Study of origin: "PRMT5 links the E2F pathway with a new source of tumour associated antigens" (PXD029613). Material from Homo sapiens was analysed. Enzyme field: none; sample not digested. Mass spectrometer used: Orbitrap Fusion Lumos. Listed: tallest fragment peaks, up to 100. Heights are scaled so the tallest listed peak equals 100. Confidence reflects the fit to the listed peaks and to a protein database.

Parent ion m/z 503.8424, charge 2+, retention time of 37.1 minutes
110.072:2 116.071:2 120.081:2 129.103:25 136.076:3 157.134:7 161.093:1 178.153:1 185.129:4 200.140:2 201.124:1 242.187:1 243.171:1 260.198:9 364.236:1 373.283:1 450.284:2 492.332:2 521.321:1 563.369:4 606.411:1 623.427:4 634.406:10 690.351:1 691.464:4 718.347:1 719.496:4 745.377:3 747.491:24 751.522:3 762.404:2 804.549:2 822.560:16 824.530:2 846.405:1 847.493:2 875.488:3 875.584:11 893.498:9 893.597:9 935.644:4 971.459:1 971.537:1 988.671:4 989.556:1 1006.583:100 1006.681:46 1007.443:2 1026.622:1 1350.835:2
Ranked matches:
#1 ALAKHLIKI (confident, 99%)
Chemical formula: C48H87N13O10
Calculated monoisotopic mass: 1005.6699 Da
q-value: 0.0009
Protein match: EH domain-containing protein 4 (EHD4, Q9H223)
Residues: 505-513
Organism: Homo sapiens
Order not shown by the fragments: none
Interpreted peaks: y2 = 260.198, y3 = 373.283, y5 = 623.427, y6 = 751.522, y7 = 822.560, y8 = 935.644, b2 = 185.129, b5 = 521.321, b6 = 634.406, b7 = 747.491, b8 = 875.584, y2-H2O = 242.187, y2-NH3 = 243.171, a2 = 157.134, a6 = 606.411, a7 = 719.496, prec = 1006.681, int. HLI = 364.236, int. LAKH = 450.284, int. KHLI = 492.332, H immonium = 110.072